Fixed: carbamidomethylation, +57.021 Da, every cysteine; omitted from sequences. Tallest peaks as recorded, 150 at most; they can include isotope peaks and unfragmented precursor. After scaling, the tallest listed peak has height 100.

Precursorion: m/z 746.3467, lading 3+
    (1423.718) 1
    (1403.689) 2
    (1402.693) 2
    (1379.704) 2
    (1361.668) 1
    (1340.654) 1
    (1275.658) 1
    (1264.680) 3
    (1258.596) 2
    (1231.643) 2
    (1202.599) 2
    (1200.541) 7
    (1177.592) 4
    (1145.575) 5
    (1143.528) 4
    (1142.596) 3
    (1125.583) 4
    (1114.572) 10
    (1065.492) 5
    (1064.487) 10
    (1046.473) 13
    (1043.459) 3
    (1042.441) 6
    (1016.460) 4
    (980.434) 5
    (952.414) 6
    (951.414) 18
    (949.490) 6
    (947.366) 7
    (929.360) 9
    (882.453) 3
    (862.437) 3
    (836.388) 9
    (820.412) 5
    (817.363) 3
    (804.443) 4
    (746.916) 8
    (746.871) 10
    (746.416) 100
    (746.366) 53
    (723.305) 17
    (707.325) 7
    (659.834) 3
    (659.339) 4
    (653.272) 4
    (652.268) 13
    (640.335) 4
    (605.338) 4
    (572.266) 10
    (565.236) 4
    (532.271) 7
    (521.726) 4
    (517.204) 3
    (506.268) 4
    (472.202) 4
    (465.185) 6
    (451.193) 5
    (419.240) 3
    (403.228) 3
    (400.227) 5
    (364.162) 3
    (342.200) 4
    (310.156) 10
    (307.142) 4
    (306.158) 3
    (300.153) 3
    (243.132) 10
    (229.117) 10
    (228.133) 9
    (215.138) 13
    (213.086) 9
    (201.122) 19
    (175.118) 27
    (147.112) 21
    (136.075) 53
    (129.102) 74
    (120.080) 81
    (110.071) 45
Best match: CVQEAEETLLIDIASNSGCK [high]
Mods: only the fixed ones | Elemental formula: C91H153N25O36S2 | Monoisotopic mass: 2236.0351 Da | Backbone bonds with an ion: 12 of 19 | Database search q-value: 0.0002 | Protein's organism: Homo sapiens
Peaks accounted for: 129.102 -> y1-H2O, 147.112 -> y1, 300.153 -> internal-DIA, 307.142 -> y2, 342.200 -> internal-LID, 364.162 -> y3, 451.193 -> y4, 517.204 -> b4, 565.236 -> y5, 652.268 -> y6, 653.272 -> y6 M+1, 723.305 -> y7, 836.388 -> y8, 929.360 -> b8-H2O, 947.366 -> b8, 951.414 -> y9, 952.414 -> y9 M+1, 1042.441 -> b9-H2O, 1177.592 -> y11

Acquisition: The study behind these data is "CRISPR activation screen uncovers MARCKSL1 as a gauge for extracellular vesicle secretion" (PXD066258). The sample was obtained from Homo sapiens. Enzyme used for proteolysis: trypsin. Fragmentation was done with HCD.